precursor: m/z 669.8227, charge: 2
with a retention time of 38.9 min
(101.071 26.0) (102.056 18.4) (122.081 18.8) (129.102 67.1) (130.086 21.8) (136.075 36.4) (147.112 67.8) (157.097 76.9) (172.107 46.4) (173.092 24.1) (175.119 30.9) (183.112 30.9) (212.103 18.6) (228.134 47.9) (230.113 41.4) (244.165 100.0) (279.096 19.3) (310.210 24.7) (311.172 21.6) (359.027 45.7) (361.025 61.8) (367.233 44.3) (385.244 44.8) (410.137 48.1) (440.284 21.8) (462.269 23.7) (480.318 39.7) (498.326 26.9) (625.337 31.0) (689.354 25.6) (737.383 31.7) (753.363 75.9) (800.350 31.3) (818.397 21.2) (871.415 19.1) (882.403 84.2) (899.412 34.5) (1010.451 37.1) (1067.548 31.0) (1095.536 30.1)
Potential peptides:
#1 VGATQEGM(+15.99)SPFAK (confident)
Modified residues: oxidation on M8; Precursor mass error: +1.7 ppm; Matched intensity: 42%; Protein: Protein phosphatase (AXG93_4225s1020, A0A176WRR0); Residues whose order the peaks leave open: V1-G2, G7-S9, P10-A12
Fragment ions: imm Q = 101.071, imm E = 102.056, a2 = 129.102, y1-NH3 = 130.086, y1 = 147.112, b2 = 157.097, int GAT-H2O = 212.103, b3 = 228.134, int GAT = 230.113, b4-H2O = 311.172, y4 = 462.269, y7 = 753.363, y8-CH4SO = 818.397, y8 = 882.403, y9 = 1010.451

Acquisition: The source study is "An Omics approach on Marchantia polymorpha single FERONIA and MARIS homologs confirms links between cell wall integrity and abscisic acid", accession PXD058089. Derived from Marchantia polymorpha. The proteins had been digested by trypsin. Instrument = Q Exactive Plus; fragmentation = HCD.